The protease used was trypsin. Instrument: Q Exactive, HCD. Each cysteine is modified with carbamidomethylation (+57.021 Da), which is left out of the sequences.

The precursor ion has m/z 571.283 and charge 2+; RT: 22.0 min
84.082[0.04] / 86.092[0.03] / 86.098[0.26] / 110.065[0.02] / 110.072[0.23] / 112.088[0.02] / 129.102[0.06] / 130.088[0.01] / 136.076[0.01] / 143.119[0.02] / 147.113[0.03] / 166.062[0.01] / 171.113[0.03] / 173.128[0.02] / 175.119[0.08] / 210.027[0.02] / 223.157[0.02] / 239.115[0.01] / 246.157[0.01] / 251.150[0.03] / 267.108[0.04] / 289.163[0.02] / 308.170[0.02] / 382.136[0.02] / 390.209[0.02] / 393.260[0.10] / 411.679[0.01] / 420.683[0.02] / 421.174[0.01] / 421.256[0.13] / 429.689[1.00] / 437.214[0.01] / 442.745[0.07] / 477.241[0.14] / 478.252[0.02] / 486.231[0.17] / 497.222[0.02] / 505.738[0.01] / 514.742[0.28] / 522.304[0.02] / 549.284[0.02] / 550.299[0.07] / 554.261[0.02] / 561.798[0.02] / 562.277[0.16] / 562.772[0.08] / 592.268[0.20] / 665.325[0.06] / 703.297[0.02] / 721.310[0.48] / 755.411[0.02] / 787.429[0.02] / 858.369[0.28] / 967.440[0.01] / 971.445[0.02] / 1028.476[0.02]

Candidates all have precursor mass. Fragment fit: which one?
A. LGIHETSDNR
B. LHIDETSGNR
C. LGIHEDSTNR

The answer is LGIHEDSTNR, option C. Matching b and y ions: 14 for A, 6 for B and 17 for C.

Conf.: near certain
Fragment assignments:
mz,ion
175.119,y1
289.163,y2
390.209,y3
477.241,y4
592.268,y5
721.310,y6
858.369,y7
429.689,y7++
971.445,y8
486.231,y8++
1028.476,y9
514.742,y9++
171.113,b2
421.256,b4
550.299,b5
665.325,b6
967.440,b9
703.297,y6-H2O
420.683,y7-H2O++
421.174,y7-NH3++
505.738,y9-H2O++
143.119,a2
393.260,a4
522.304,a5
562.277,precursor-H2O++
562.772,precursor-NH3++
223.157,IH-CO internal
239.115,HE-CO internal
251.150,IH internal
267.108,HE internal
308.170,GIH internal
382.136,HED internal
437.214,GIHE internal
86.098,imm(L/I)
110.072,imm(H)
112.088,imm(R-NH3)